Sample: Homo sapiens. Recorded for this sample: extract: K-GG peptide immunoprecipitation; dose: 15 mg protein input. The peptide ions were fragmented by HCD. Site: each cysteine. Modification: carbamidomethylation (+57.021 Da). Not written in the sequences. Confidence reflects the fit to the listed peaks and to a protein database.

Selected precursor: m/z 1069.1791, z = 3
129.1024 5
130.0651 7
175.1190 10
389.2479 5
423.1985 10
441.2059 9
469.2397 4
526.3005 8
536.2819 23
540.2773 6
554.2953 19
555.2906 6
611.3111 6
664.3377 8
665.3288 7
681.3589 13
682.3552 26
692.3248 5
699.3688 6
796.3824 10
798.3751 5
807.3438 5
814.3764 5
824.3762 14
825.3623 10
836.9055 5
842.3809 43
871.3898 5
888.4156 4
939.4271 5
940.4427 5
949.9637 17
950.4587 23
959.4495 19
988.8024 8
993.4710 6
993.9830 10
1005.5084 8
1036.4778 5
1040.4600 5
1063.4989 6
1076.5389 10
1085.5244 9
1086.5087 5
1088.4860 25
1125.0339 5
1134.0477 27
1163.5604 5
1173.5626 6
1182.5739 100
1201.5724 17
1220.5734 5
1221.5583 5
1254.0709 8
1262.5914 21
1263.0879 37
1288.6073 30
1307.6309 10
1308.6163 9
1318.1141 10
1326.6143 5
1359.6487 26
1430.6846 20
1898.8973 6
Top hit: AGGGPTLQCPPPSSPEKAASLEYDYETIRN (90%)
Elemental formula: C138H213N37O49S
Monoisotopic mass: 3204.5034 Da
Precursor mass error: +3.8 ppm
Intensity explained: 62%
Cleavages seen: 9 of 29
From protein: Membrane-bound acylglycerophosphatidylinositol O-acyltransferase MBOAT7 (MBOAT7, Q96N66)
Protein positions: 272-301
Taxon: Homo sapiens
Observed mass: 3204.515 Da
Marked peaks: y(14)++ 836.9055, y(16) 1898.8973, y(16)++ 949.9637, y(17)++ 993.4710, y(19)++ 1085.5244, y(20)++ 1134.0477, y(21)++ 1182.5739, y(22)++ 1262.5914, y(23)++ 1326.6143, b(6) 441.2059, b(7) 554.2953, b(8) 682.3552, b(9) 842.3809, b(10) 939.4271, b(11) 1036.4778, b(13) 1220.5734, b(14) 1307.6309, y(20)-H2O++ 1125.0339, y(21)-H2O++ 1173.5626, y(22)-NH3++ 1254.0709, y(23)-NH3++ 1318.1141, b(6)-H2O 423.1985, b(7)-H2O 536.2819, b(8)-H2O 664.3377, b(8)-NH3 665.3288, b(9)-H2O 824.3762, b(9)-NH3 825.3623, b(21)-NH3++ 993.9830, a(7) 526.3005, parent-NH3+++ 1063.4989, y(16)++ 13C 950.4587, y(22)++ 13C 1263.0879